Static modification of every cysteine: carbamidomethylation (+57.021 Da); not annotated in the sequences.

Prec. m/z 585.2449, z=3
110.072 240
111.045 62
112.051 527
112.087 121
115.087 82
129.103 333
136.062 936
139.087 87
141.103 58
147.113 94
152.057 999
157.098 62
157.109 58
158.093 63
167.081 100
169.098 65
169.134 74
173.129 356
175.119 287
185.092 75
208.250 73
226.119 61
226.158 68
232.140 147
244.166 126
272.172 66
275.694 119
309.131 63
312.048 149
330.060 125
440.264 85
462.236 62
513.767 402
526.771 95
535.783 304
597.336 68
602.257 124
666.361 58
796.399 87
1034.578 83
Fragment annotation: y1 at 175.119, y2 at 232.140, b8²⁺ at 462.236, y1-H2O at 157.109, y1-NH3 at 158.093, y6-H3PO4 at 602.257, immonium R-NH3 at 112.087
ID: RKPPVDDDMAS[+79.9663]DDGR
Assignment confidence: 90%
Theoretical neutral mass: 1752.7138 Da; Protein match: Oxysterol binding protein 1 (NCU00579, V5IQK7); Taxon: Neurospora crassa; Order not shown by the fragments: R1-D8, M9-D13

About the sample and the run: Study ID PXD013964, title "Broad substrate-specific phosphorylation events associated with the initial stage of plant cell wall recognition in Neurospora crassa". Origin (species): Neurospora crassa. Experimental condition: strain: FGSC 2489; genotype: wild type; medium: Vogel's salts, pre-grown on 2% sucrose; treatment: D-glucose; dose: 2 mM; time: 2 minute; extract: IMAC phosphopeptide enrichment. For digestion, trypsin was used. The peptides were measured on Q Exactive.